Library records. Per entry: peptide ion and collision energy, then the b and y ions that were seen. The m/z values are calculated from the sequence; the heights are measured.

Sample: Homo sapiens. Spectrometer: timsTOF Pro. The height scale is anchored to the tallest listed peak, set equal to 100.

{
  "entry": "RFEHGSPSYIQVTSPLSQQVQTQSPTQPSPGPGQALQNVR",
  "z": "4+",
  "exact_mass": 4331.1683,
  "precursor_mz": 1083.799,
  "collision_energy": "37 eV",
  "mass_to_charge": [274.187,388.230,414.738,433.219,491.775,516.289,531.244,568.812,570.278,587.786,612.328,627.300,629.373,651.815,660.855,700.410,701.349,714.332,724.884,751.873,795.389,823.934,828.469,867.450,885.490,900.457,982.543,1008.003,1039.564,1061.480,1121.566,1136.617,1174.564,1185.595,1223.649,1267.141,1320.702,1343.665,1466.250,1506.744,1598.786,1646.861],
  "rel_int": [45,40,67,47,39,20,41,100,26,50,59,30,29,84,82,27,52,28,29,49,37,44,10,37,33,42,31,42,29,25,35,47,29,29,20,32,18,27,33,33,31,33],
  "assignment": ["y2","y3","y7²⁺","b3","y9²⁺","y4","b9²⁺","y11²⁺","b4","b10²⁺","y12²⁺","b5","y5","b11²⁺","y13²⁺","y6","b12²⁺","b6","y14²⁺","b13²⁺","b14²⁺","y16²⁺","y7","y17²⁺","y8","b16²⁺","y9","b18²⁺","y10","b9","b20²⁺","y11","b10","b21²⁺","y12","y24²⁺","y13","b24²⁺","y28²⁺","b27²⁺","b29²⁺","y16"]
}

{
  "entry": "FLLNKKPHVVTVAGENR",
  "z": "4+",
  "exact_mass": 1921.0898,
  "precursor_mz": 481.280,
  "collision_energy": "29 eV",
  "mass_to_charge": [261.160,289.162,372.742,374.244,418.204,475.226,488.287,489.798,539.332,546.263,588.866,616.382,639.390,645.331,688.924,744.477,746.379,845.448],
  "rel_int": [12,22,7,14,11,14,14,13,21,100,13,13,10,23,19,19,7,22],
  "assignment": ["b2","y2","b6²⁺","b3","y3","y4","b4","b8²⁺","b9²⁺","y5","b10²⁺","b5","b11²⁺","y6","b12²⁺","b6","y7","y8"]
}

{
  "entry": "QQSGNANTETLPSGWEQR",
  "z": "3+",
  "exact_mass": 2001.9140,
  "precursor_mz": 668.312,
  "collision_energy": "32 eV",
  "mass_to_charge": [303.178,401.178,430.206,486.749,515.221,586.258,618.299,675.321,700.301,762.353,801.349,859.406,930.391,1031.439],
  "rel_int": [65,76,50,71,53,41,29,36,52,51,44,100,50,60],
  "assignment": ["y2","b4","y7²⁺","y8²⁺","b5","b6","y4","y5","b7","y6","b8","y7","b9","b10"]
}